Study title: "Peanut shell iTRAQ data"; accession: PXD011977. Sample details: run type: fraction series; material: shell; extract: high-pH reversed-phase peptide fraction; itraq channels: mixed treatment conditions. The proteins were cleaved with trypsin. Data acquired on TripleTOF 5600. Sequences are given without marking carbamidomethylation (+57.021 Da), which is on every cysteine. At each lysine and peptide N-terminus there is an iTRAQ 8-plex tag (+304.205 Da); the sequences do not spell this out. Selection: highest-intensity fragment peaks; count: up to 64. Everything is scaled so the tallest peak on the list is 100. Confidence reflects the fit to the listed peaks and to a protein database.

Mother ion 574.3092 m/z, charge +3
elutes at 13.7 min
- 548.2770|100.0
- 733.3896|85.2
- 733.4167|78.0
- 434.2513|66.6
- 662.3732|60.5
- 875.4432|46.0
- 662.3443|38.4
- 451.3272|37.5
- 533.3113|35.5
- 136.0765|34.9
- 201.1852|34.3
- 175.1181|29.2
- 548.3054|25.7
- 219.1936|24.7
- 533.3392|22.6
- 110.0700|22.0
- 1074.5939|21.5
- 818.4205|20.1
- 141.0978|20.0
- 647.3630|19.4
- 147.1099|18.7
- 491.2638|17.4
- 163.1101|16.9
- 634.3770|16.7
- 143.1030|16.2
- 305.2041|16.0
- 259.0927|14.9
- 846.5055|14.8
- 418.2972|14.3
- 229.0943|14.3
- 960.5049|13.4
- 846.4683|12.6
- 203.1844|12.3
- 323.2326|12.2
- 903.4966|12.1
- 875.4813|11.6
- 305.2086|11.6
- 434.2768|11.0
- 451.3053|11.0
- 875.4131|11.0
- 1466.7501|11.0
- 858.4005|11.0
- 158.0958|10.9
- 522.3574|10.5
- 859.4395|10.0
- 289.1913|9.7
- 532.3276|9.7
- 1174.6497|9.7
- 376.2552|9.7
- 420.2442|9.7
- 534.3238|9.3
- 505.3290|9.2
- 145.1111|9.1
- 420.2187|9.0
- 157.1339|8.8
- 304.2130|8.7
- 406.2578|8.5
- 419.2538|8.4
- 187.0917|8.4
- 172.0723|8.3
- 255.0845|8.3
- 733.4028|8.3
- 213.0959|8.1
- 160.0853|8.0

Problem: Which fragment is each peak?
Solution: 175.1181: y1, 420.2187: y4, 491.2638: y5, 548.2770: y6, 818.4205: y9, 875.4432: y10, 434.2513: b1, 662.3732: b3, 733.4028: b4, 903.4966: b6, 1074.5939: b8, 858.4005: y10-NH3, 406.2578: a1, 505.3290: a2, 634.3770: a3, 229.0943: GGN internal

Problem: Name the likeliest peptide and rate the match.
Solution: EVEAIGGNVGASASR (very high, 99%)